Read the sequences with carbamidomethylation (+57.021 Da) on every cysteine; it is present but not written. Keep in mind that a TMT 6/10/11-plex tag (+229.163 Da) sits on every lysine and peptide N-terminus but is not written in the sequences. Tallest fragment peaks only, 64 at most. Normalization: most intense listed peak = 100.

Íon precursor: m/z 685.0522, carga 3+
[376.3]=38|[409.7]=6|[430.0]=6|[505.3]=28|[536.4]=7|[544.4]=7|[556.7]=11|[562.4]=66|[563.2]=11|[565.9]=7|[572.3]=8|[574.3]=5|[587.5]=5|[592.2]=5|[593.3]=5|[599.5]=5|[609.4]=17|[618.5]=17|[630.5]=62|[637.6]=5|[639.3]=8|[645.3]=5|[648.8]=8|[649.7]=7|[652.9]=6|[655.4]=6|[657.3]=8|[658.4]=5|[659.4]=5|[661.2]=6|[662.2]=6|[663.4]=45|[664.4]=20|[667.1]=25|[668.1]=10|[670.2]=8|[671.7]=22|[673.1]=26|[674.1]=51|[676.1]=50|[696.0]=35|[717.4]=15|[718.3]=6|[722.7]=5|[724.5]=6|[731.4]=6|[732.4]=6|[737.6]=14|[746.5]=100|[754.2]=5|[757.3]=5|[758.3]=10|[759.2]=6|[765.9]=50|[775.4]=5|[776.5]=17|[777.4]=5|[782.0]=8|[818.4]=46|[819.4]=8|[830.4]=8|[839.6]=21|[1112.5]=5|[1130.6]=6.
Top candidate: TICITPQSFLTGEK
How sure: 0.99
Explained intensity: 63%
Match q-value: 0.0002
From protein: Zinc finger protein 658 (ZNF658, Q5TYW1)
Protein's organism: Homo sapiens
Observed mass: 2052.135 Da
Residues the ladder does not order: T1-I4, P6-S8
Interpreted peaks:
m/z 376.3: y1
m/z 505.3: y2
m/z 562.4: y3
m/z 663.4: y4
m/z 776.5: y5
m/z 618.5: y9^2
m/z 717.4: b4
m/z 818.4: b5
m/z 1130.6: b8
m/z 565.9: b8^2
m/z 639.3: b9^2
m/z 696.0: b10^2
m/z 746.5: b11^2
m/z 839.6: b13^2
m/z 544.4: y3-18
m/z 645.3: y4-18
m/z 609.4: y9-18^2
m/z 630.5: b9-18^2
m/z 737.6: b11-18^2
m/z 765.9: b12-18^2
m/z 830.4: b13-18^2
m/z 563.2: y3 iso1
m/z 664.4: y4 iso1
m/z 718.3: b4 iso1
m/z 777.4: y5 iso1
m/z 819.4: b5 iso1

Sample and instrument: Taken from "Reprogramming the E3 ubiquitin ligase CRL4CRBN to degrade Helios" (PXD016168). Organism(s): Homo sapiens. The sample: run type: fraction series; strain: Jurkat; material: cells; health: T-cell acute lymphoblastic leukemia cell line; time: 4 hours; tmt channels: vehicle (DMSO) x3, ALV1 1 µM, ALV2 1 µM; fraction: 1. Cleavage enzyme: trypsin. Fragment spectra were generated by CID and measured on Orbitrap Fusion Lumos. MS2 resolution: low (0.5 m/z tolerance).